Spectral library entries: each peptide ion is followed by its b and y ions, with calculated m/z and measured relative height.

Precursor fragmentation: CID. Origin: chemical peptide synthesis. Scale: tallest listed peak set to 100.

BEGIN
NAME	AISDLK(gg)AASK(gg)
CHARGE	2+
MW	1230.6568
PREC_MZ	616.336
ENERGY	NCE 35
mass/charge	Rel. Int. (%)	Annotation
185.128	7	b2
261.156	57	y1
272.160	6	b3
348.188	100	y2
366.704	1	y5++
371.708	3	b6++
387.187	22	b4
419.225	41	y3
423.246	5	y6++
442.745	2	b8++
480.759	4	y7++
486.261	3	b9++
490.262	85	y4
500.271	26	b5
524.275	81	y8++
580.817	8	y9++
732.400	63	y5
742.409	77	b6
813.446	40	b7
845.484	21	y6
884.484	93	b8
960.511	17	y7
971.516	57	b9
1047.543	61	y8
END

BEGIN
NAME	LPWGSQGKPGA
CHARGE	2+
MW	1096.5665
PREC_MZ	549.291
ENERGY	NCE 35
mass/charge	Rel. Int. (%)	Annotation
211.144	4	b2
244.129	22	y3
372.224	2	y4
397.223	7	b3
427.730	3	b8++
429.246	9	y5
444.222	23	y9++
454.245	3	b4
476.256	3	b9++
492.749	100	y10++
504.767	9	b10++
541.277	14	b5
644.336	11	y7
669.336	4	b6
701.358	23	y8
726.357	2	b7
854.452	24	b8
887.437	24	y9
984.490	2	y10
END

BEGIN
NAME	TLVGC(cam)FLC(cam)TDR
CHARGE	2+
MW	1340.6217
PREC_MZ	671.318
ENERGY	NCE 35
mass/charge	Rel. Int. (%)	Annotation
215.139	11	b2
290.146	2	y2
314.207	7	b3
371.229	2	b4
391.194	8	y3
486.207	7	y7++
514.718	2	y8++
531.260	4	b5
551.224	32	y4
564.252	100	y9++
620.794	4	y10++
664.308	13	y5
791.412	9	b7
811.377	22	y6
951.443	5	b8
971.407	14	y7
1028.429	68	y8
1052.490	2	b9
1127.497	34	y9
1167.517	3	b10
END